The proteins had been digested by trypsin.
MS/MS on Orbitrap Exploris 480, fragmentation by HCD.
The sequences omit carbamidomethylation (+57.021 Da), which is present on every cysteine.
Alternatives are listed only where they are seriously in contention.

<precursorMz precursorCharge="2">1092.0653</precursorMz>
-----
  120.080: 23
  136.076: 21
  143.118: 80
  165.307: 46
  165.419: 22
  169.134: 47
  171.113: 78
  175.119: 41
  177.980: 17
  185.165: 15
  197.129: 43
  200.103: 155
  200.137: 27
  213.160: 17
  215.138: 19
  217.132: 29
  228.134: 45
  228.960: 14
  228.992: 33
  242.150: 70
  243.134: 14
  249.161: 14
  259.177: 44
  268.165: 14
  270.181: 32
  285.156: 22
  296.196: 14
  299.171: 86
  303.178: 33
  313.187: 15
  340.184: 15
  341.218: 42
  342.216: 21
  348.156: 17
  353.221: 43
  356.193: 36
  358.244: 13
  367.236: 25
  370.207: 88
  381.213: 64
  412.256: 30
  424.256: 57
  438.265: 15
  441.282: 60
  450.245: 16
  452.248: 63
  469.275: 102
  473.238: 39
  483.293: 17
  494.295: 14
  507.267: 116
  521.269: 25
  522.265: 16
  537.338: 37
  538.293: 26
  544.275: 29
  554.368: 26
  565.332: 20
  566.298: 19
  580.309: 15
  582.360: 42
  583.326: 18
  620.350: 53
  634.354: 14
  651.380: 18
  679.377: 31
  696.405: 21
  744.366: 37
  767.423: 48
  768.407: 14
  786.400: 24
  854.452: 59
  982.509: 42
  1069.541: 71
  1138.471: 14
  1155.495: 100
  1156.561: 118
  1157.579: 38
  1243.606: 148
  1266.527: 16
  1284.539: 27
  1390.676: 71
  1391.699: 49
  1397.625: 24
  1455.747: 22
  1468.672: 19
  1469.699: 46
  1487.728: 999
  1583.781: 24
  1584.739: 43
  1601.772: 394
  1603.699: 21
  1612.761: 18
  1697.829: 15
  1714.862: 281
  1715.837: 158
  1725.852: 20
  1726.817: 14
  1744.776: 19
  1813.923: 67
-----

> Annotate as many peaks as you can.
1487.728 y13 | 1601.772 y14 | 1714.862 y15 | 200.103 internal AQ | 1243.606 y11 | 507.267 y4 | 469.275 b5 | 370.207 b4 | 299.171 internal AQV | 143.118 a2 | 171.113 b2 | 1390.676 y12 | 1069.541 y9 | 242.150 b3 | 1813.923 y16 | 452.248 b5-17 | 441.282 a5 | 854.452 y7 | 424.256 internal VLNP | 620.350 y5 | 767.423 y6 | 228.134 internal QV | 1584.739 y14-17 | 982.509 y8 | 582.360 b6 | 341.218 internal QVL | 175.119 y1 | 744.366 y13^2 | 303.178 y2 | 679.377 b7-17 | 412.256 internal IAQV | 200.137 internal QV-28 | 554.368 a6 | 120.080 imm. F | 696.405 b7 | 342.216 a4 | 565.332 b6-17 | 213.160 internal VL | 450.245 y3 | 313.187 internal IAQ | 1697.829 y15-17 | 185.165 internal VL-28

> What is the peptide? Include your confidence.
GIAQVLNPFSSSQSFLGFQR (confident, 99%)

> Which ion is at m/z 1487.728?
mz=1487.728; ion=y13; description=the last 13 residues (PFSSSQSFLGFQR), charge 1+